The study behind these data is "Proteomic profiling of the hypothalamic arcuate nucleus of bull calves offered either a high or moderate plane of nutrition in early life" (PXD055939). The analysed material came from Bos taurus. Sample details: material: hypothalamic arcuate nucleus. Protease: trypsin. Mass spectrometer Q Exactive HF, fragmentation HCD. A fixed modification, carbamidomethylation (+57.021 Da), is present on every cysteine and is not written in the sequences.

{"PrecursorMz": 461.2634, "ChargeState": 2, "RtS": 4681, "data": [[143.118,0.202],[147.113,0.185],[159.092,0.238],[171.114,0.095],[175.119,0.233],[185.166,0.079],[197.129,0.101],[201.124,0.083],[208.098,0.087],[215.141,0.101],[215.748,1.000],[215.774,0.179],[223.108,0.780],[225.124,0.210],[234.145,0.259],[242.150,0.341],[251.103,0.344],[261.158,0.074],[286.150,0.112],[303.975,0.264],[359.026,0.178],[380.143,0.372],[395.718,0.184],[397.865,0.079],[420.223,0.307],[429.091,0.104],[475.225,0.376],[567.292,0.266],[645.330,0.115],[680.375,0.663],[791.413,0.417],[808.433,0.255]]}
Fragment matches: 147.113 y1, 159.092 immonium W, 225.124 b2-NH3, 234.145 y2, 242.150 b2, 261.158 int LF, 395.718 y6-H2O(2+), 420.223 y3, 567.292 y4, 680.375 y5, 791.413 y6-NH3, 808.433 y6
Proposed sequence: IQLFWSK
Assignment confidence: confident
Also possible: none found
Formula: C46H68N10O10
Taxon: Bos taurus
Precursor neutral mass: 920.512 Da
Residues the ladder does not order: none